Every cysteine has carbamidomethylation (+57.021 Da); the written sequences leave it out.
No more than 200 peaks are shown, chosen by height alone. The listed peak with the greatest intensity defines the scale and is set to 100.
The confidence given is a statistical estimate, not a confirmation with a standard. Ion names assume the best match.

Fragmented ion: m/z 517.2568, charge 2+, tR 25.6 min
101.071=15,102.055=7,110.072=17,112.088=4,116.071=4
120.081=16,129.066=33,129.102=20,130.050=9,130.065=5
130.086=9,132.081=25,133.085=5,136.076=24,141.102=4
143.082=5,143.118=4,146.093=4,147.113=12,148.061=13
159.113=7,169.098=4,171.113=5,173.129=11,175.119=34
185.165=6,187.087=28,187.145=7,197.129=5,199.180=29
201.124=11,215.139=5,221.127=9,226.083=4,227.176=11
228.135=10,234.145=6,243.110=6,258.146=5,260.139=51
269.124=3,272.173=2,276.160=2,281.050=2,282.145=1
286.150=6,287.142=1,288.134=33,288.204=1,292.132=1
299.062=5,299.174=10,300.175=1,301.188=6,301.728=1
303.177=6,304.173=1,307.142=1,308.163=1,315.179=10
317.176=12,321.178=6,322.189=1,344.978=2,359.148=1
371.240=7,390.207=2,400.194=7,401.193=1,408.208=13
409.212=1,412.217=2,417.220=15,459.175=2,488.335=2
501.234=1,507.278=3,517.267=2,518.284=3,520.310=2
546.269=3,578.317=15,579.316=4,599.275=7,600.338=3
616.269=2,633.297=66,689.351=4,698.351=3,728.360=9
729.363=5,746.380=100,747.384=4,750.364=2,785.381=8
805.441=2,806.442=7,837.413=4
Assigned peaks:
* 175.119 = y1 +R
* 303.177 = y2 +Q
* 417.220 = y3 +N
* 546.269 = y4 +E
* 633.297 = y5 +S
* 746.380 = y6 +L
* 288.134 = b2 +TW
* 286.150 = y2-17
* 400.194 = y3-17
* 616.269 = y5-17
* 728.360 = y6-18
* 599.275 = b5-18
* 260.139 = a2
* 101.071 = Q immonium
* 102.055 = E immonium
* 112.088 = R-17 immonium
* 401.193 = y3-17 iso1
* 729.363 = y6-18 iso1
* 747.384 = y6 iso1
First choice: TWLSENQR
ID confidence: very high, 99%
Molecular formula: C44H68N14O15
Theoretical neutral mass: 1032.4989 Da
Mass error: +0.2 ppm
Explained intensity: 41%
Backbone bonds with an ion: 6 of 7
Specificity: one end was not made by the enzyme
Order taken from the database: T1-W2

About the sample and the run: Taxonomy: Mus musculus. Proteolysis was carried out with trypsin. Note that the instrument was Q Exactive HF.